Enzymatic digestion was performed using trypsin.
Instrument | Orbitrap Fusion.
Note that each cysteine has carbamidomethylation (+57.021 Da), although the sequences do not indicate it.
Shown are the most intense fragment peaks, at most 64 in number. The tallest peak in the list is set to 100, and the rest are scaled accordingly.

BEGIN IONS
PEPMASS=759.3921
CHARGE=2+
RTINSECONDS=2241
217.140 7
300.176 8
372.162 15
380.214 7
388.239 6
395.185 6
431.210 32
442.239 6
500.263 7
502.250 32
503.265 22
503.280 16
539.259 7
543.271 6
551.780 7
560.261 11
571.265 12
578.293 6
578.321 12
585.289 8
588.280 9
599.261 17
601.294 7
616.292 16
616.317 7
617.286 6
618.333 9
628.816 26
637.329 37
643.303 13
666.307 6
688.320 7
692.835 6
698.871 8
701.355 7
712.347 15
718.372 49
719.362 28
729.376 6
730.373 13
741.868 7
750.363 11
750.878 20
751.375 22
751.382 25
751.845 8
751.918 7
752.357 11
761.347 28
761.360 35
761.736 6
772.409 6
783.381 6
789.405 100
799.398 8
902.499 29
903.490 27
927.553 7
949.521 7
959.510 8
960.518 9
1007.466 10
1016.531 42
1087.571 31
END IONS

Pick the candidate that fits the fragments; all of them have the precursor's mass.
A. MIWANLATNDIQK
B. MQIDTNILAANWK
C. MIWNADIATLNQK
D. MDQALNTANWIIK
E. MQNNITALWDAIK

A fits best. Per candidate, the matched b and y ions number 11 for A, 0 for B, 5 for C, 0 for D and 0 for E.

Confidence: confident, 99%
Labelled peaks:
mz,ion
789.405,y7
718.372,y6
1016.531,y9
637.329,y11++
502.250,b4
431.210,b3
1087.571,y10
902.499,y8
628.816,y11-NH3++
751.382,precursor-NH3++ 13C
751.375,precursor-NH3++ 13C
750.878,precursor-NH3++
599.261,b5-NH3
503.280,y4
616.292,b5
712.347,b6-NH3
701.355,y6-NH3
217.140,a2
500.263,y9-NH3++
729.376,b6
783.381,b7-NH3